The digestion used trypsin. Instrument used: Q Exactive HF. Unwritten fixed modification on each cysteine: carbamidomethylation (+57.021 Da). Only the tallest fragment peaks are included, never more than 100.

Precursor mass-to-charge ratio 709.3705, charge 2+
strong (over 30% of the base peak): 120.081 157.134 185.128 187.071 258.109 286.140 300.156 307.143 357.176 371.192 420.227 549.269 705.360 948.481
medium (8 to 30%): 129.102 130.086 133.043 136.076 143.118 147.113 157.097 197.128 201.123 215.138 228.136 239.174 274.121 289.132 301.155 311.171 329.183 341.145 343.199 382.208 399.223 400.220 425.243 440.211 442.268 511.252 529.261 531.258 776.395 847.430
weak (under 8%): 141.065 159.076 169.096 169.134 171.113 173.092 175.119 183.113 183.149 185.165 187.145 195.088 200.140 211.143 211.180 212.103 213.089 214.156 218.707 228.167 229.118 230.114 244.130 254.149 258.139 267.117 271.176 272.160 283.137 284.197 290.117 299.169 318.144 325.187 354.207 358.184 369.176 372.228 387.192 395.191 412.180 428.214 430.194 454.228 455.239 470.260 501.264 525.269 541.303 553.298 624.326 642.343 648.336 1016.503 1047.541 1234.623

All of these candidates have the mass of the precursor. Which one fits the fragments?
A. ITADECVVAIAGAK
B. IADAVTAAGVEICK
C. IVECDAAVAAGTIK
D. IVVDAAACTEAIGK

B = IADAVTAAGVEICK.

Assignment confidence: firm
Fragment matches: {"y(1)-H2O": 129.102, "y(1)-NH3": 130.086, "immonium C(cam)": 133.043, "internal AV-CO": 143.118, "y(1)": 147.113, "internal GV": 157.097, "a(2)": 157.134, "internal AD-CO": 159.076, "internal AV": 171.113, "internal TA": 173.092, "internal VT-H2O": 183.113, "b(2)": 185.128, "internal AD": 187.071, "internal VT": 201.123, "internal AGV": 228.136, "internal VE": 229.118, "internal TAA": 244.130, "internal ADA": 258.109, "a(3)": 272.160, "internal IC": 274.121, "internal DAV": 286.140, "y(2)-H2O": 289.132, "y(2)-NH3": 290.117, "internal AAGV": 299.169, "b(3)": 300.156, "y(2)": 307.143, "a(4)": 343.199, "internal ADAV": 357.176, "b(4)": 371.192, "internal GVEI": 399.223, "y(3)": 420.227, "a(5)": 442.268, "b(5)": 470.260, "y(4)-H2O": 531.258, "y(4)": 549.269, "b(6)-H2O": 553.298, "b(7)": 642.343, "y(5)": 648.336, "y(6)": 705.360, "y(7)": 776.395, "y(8)": 847.430, "y(9)": 948.481, "y(10)": 1047.541}